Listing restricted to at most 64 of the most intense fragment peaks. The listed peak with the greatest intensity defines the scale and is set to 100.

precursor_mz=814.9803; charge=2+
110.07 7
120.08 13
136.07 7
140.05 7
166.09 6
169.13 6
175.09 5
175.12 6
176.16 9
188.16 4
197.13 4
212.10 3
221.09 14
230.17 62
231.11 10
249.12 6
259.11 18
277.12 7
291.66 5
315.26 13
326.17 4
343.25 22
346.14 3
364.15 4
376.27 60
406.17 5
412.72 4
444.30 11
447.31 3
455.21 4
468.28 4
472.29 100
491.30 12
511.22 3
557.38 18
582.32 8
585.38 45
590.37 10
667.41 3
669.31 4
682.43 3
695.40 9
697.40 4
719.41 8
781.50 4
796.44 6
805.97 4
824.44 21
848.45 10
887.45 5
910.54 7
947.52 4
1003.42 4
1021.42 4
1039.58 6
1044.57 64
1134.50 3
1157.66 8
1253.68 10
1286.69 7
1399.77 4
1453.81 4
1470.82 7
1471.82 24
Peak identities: b2 472.29 | y7 1044.57 | tag ion 230.17 | y1 376.27 | b3 585.38 | b1 343.25 | a3 557.38 | a1 315.26 | y2 491.30 | a2 444.30 | y3 590.37 | b9 1253.68 | y5 848.45 | y4 719.41 | y8 1157.66 | y9 1286.69 | b6 910.54 | b7 1039.58 | int PV-28 169.13 | y6 947.52 | int PVEE 455.21 | int PVEEVD 669.31 | int PV 197.13 | precursor-18^2 805.97 | int PVE 326.17 | b5 781.50 | b4 682.43
Possible identities:
  (+229.16)-LEIPVEEVDK(+229.16) - 99%
Modifications: a TMT 6/10/11-plex tag on the N-terminus and a TMT 6/10/11-plex tag on K10; Formula: C68[13C]8H127N13[15N]2O23; Theoretical neutral mass: 1627.9438 Da; Error: +1.4 ppm; Intensity explained: 66%; Cleavages seen: 9 of 9; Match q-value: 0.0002; Protein match: Sodium/potassium-transporting ATPase subunit alpha (NEMVEDRAFT_v1g245490, A7SII2); Residues: 684-693; Species: Nematostella vectensis

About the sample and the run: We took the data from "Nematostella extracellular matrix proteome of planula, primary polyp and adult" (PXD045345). The sample was sourced from Nematostella vectensis. The sample was digested using trypsin. The experiment used Q Exactive as its mass spectrometer.